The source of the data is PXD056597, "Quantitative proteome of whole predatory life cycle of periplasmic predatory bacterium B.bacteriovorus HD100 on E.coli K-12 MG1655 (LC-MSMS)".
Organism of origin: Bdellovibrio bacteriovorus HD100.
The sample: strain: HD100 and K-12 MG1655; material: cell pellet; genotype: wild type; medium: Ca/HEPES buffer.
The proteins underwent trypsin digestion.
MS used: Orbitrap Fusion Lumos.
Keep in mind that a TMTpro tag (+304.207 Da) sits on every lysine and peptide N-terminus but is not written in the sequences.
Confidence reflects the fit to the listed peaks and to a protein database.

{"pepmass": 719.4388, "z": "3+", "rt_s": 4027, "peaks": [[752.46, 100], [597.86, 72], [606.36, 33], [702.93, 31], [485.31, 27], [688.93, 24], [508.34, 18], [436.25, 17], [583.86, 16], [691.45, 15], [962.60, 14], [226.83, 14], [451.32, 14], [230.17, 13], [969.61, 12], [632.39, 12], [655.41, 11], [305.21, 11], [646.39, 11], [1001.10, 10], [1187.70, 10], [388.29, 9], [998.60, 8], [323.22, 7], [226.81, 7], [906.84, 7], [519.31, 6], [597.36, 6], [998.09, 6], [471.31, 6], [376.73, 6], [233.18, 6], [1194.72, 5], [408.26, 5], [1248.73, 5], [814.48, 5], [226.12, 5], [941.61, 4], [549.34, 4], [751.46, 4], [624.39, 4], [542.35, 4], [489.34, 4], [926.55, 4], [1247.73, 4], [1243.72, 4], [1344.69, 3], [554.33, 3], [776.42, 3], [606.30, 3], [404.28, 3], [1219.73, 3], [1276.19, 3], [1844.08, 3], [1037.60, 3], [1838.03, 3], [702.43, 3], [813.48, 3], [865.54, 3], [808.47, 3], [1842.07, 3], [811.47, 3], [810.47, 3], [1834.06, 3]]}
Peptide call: MTKPQPIPFGK
Match probability: 99%
Calculated monoisotopic mass: 2155.3009 Da | Precursor mass error: -2.9 ppm | Explained intensity: 57% | Cleavages seen: 8 of 10 | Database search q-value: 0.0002 | From protein: Putative glutamate--cysteine ligase 2 (Bd2263, Q6MKW4) | Species: Bdellovibrio bacteriovorus | Precursor neutral mass: 2155.295 Da | Order taken from the database: T2-K3, P4-Q5
Peak assignments: {"752.46": "y4", "597.86": "b5^2", "702.93": "b7^2", "485.31": "b3^2", "508.34": "y2", "436.25": "b1", "962.60": "y6", "451.32": "y1", "969.61": "b3", "655.41": "y3", "305.21": "intact tag", "646.39": "b6^2", "1187.70": "y8", "376.73": "y4^2", "1194.72": "b5", "408.26": "a1", "226.12": "int. PQ", "941.61": "a3", "751.46": "b8^2", "865.54": "y5"}